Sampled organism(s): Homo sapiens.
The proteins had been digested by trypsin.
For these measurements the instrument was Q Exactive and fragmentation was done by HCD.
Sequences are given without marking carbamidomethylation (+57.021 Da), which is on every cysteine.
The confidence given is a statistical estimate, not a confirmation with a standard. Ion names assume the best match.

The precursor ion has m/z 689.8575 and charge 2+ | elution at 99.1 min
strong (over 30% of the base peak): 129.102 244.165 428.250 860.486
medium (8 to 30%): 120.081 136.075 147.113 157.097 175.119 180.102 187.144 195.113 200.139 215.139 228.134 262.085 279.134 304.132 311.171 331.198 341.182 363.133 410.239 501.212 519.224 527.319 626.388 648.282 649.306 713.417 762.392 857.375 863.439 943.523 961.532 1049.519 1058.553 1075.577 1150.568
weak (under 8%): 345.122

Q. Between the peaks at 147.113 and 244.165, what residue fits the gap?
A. The gap equals 97.052 and corresponds to proline (P), which has a residue mass of 97.053.

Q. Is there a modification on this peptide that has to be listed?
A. Yes. What should be reported: carbamylation on the N-terminus and oxidation on M2.

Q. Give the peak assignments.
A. 147.113 y1, 244.165 y2, 331.198 y3, 428.250 y4, 527.319 y5, 626.388 y6, 713.417 y7, 860.486 y8, 961.532 y9, 1075.577 y10, 157.097 b1, 304.132 b2, 519.224 b4, 410.239 y4-18, 943.523 y9-18, 1058.553 y10-17, 501.212 b4-18, 648.282 b5-18, 129.102 a1, 262.085 internal M[+15.9949]N, 345.122 internal M[+15.9949]NT-18, 363.133 internal M[+15.9949]NT, 120.081 immonium F

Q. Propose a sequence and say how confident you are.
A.
  [+43.0058]-IM[+15.9949]NTFSVVPSPK (very likely)

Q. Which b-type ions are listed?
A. b1, b2 and b4.

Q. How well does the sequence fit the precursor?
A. A theoretical m/z of 689.8554 puts the error at +3.1 ppm.

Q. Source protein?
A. Tubulin beta-3 chain (TUBB3, Q13509), residues 163 to 174; it is shared, with other genes numbering 3.

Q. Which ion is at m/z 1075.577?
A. The annotation at m/z 1075.577 is y10, which stands for the last 10 residues (NTFSVVPSPK), charge 1+.